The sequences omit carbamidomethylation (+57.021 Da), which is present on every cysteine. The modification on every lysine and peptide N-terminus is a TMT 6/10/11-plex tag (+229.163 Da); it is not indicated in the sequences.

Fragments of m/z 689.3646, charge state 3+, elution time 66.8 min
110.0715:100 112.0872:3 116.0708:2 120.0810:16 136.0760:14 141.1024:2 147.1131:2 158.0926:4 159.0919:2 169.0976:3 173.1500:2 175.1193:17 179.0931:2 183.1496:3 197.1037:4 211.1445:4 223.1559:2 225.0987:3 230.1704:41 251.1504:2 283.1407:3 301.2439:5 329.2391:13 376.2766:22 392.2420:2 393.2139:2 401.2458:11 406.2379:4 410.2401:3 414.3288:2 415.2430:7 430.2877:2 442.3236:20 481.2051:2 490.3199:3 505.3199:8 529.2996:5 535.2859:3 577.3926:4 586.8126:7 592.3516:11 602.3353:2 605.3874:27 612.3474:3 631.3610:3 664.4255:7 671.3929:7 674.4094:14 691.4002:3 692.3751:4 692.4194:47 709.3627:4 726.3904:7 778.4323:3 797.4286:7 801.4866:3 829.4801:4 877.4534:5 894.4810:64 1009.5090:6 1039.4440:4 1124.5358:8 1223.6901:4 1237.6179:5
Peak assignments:
110.0715 → immonium H
894.4810 → y8
692.4194 → b4
230.1704 → cleaved tag
605.3874 → b3
442.3236 → b2
175.1193 → y1
674.4094 → b4-H2O
136.0760 → immonium Y
329.2391 → b1
1124.5358 → y10
415.2430 → b5++
586.8126 → b8++
797.4286 → y7
726.3904 → y6
664.4255 → a4
1009.5090 → y9
1237.6179 → y11
301.2439 → a1
877.4534 → y8-NH3
529.2996 → b7++
577.3926 → a3
197.1037 → internal SH-CO
406.2379 → b5-H2O++
158.0926 → y1-NH3
709.3627 → y6-NH3
829.4801 → b5
225.0987 → internal SH
169.0976 → internal PA
283.1407 → internal PAN
801.4866 → a5
612.3474 → y5
112.0872 → immonium R-NH3
141.1024 → internal PA-CO
414.3288 → a2
481.2051 → internal HLDD
251.1504 → internal HL
223.1559 → internal HL-CO
Best match: VLYSHLDDPANQD(-18.01)IVR
Certainty: 85%
Other possibilities: none
PTMs: dehydration on D13; Monoisotopic mass: 2065.0795 Da; Bonds covered: 12 of 15; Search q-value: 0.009; Precursor neutral mass: 2065.072 Da; Stretches of unproven order: Q12-V15

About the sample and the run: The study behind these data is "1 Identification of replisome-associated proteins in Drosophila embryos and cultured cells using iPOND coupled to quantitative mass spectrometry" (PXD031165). This sample is of Drosophila melanogaster origin. Sample details: extract: iPOND streptavidin pull-down of EdU-labelled nascent chromatin; multiplexed conditions: EdU pulse and thymidine chase replicates. The protease used was trypsin. Fragmentation was done with HCD.